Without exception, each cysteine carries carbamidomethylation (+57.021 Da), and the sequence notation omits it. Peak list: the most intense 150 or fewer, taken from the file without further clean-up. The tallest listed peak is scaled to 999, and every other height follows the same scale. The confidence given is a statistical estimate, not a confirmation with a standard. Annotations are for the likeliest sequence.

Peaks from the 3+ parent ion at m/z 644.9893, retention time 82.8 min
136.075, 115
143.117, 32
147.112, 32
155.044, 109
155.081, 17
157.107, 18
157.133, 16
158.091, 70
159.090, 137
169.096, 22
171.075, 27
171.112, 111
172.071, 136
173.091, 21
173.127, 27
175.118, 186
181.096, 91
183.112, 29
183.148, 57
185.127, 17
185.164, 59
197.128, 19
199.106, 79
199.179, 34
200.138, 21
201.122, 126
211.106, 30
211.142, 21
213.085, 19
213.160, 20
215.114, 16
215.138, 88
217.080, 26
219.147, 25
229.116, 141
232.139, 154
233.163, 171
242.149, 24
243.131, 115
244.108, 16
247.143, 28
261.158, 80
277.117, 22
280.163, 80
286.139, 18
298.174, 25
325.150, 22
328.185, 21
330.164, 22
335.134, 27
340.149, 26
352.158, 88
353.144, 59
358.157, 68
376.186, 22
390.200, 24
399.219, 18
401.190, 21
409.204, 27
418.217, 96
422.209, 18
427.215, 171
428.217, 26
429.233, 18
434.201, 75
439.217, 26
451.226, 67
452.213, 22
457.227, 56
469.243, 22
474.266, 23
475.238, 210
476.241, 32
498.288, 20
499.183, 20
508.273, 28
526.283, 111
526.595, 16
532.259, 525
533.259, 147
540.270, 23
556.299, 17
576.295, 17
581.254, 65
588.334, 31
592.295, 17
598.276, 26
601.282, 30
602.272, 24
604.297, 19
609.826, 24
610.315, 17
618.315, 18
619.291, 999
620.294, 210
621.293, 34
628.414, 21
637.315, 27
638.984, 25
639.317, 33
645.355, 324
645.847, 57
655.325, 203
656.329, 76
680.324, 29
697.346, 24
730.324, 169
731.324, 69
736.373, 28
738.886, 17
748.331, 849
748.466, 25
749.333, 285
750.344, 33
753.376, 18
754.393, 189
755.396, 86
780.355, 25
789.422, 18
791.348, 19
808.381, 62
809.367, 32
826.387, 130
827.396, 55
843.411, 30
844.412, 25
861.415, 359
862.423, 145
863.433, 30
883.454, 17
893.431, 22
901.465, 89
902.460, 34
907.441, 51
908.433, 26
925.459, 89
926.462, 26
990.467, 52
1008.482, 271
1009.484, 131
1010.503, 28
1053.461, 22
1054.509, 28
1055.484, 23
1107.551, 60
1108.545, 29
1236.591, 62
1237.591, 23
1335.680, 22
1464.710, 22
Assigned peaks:
m/z 175.118: y1 +R
m/z 232.139: y2 +G
m/z 418.217: y3 +W
m/z 475.238: y4 +G
m/z 532.259: y5 +G
m/z 619.291: y6 +S
m/z 748.331: y7 +E
m/z 861.415: y8 +L
m/z 1008.482: y9 +F
m/z 1107.551: y10 +V
m/z 1236.591: y11 +E
m/z 1464.710: y13 +EV
m/z 172.071: b2 +GN
m/z 598.276: b6
m/z 697.346: b7 +V
m/z 826.387: b8 +E
m/z 925.459: b9 +V
m/z 157.107: y1-H2O
m/z 158.091: y1-NH3
m/z 215.114: y2-NH3
m/z 401.190: y3-NH3
m/z 457.227: y4-H2O
m/z 601.282: y6-H2O
m/z 730.324: y7-H2O
m/z 843.411: y8-H2O
m/z 422.209: y8-H2O 2+
m/z 990.467: y9-H2O
m/z 155.044: b2-NH3
m/z 352.158: b4-H2O
m/z 353.144: b4-NH3
m/z 451.226: b5-H2O
m/z 452.213: b5-NH3
m/z 581.254: b6-NH3
m/z 680.324: b7-NH3
m/z 808.381: b8-H2O
m/z 809.367: b8-NH3
m/z 907.441: b9-H2O
m/z 908.433: b9-NH3
m/z 1054.509: b10-H2O
m/z 638.984: precursor-H2O 3+
m/z 171.112: int PT-CO
m/z 173.127: int TV-CO
m/z 181.096: int PT-H2O
m/z 183.112: int TV-H2O
m/z 199.106: int PT
m/z 201.122: int TV
m/z 211.106: int VE-H2O
m/z 215.138: int LE-CO
m/z 217.080: int ES
m/z 219.147: int VF-CO
m/z 229.116: int VE
m/z 233.163: int FL-CO
m/z 243.131: int LE
m/z 244.108: int GW
m/z 247.143: int VF
m/z 261.158: int FL
m/z 280.163: int PTV-H2O
m/z 298.174: int PTV
m/z 328.185: int VEV
m/z 330.164: int TVE
m/z 340.149: int EVE-H2O
m/z 358.157: int EVE
m/z 376.186: int EVF
m/z 390.200: int FLE
m/z 427.215: int PTVE
m/z 429.233: int TVEV
m/z 526.283: int PTVEV
m/z 655.325: int PTVEVE
m/z 159.090: imm W
m/z 428.217: int PTVE M+1
m/z 476.241: y4 M+1
m/z 533.259: y5 M+1
m/z 620.294: y6 M+1
m/z 621.293: y6 M+2
m/z 639.317: precursor-H2O 3+ M+1
m/z 656.329: int PTVEVE M+1
m/z 731.324: y7-H2O M+1
m/z 749.333: y7 M+1
m/z 827.396: b8 M+1
m/z 844.412: y8-H2O M+1
m/z 862.423: y8 M+1
m/z 863.433: y8 M+2
m/z 926.462: b9 M+1
m/z 1009.484: y9 M+1
m/z 1108.545: y10 M+1
m/z 1237.591: y11 M+1
Possible sequences:
* GNPTVEVEVFLESGGWGR, 0.99
Formula: C86H129N23O28; Precursor mass error: +4.3 ppm; Intensity explained: 79%; Cleavages seen: 14 of 17; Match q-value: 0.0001; Neutral mass: 1931.946 Da; Order not fixed by the main ion series: G1-N2, P3-V5

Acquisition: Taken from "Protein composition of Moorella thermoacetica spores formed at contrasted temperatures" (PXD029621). Organism of origin: Moorella thermoacetica ATCC 39073. Conditions of this sample: strain: ATCC 39073; material: spores; treatment: sporulation at 55 °C; medium: meat liver agar; extract: total spore protein extract. Proteins were subjected to digestion with trypsin. These are HCD spectra acquired on Exactive Plus.